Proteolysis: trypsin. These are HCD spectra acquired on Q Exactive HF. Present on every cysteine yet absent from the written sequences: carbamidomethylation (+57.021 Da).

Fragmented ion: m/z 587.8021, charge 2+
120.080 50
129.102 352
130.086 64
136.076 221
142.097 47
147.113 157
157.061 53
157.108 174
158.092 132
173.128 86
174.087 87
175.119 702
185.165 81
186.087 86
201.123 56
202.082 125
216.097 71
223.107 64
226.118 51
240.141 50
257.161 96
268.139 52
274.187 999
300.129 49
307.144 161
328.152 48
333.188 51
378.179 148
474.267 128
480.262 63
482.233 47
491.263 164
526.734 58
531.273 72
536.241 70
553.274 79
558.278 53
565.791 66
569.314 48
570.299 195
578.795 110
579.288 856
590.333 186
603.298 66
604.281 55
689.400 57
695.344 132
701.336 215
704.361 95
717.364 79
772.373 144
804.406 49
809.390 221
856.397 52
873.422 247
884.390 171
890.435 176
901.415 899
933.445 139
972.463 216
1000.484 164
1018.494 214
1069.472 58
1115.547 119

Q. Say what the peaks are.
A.
* 175.119 = y1+
* 274.187 = y2+
* 474.267 = y4+
* 704.361 = y6+
* 890.435 = y7+
* 1018.494 = y8+
* 701.336 = b5+
* 772.373 = b6+
* 901.415 = b7+
* 1000.484 = b8+
* 157.108 = y1-H2O+
* 158.092 = y1-NH3+
* 257.161 = y2-NH3+
* 268.139 = b2-NH3+
* 378.179 = b6-NH3++
* 884.390 = b7-NH3+
* 873.422 = a7+
* 578.795 = prec-H2O++
* 579.288 = prec-NH3++

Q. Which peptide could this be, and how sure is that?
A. RQWTEAEVR
Certainty: confident, 99%
Alternatives: none in contention
Another precursor seems to contribute: KSEHATEGETVVLACK (3+, m/z 586.96): y1+ 147.113, y2+ 307.144, b4+ 482.233, y4+ 491.263, b5+ 553.274, y5+ 590.333, y6+ 689.400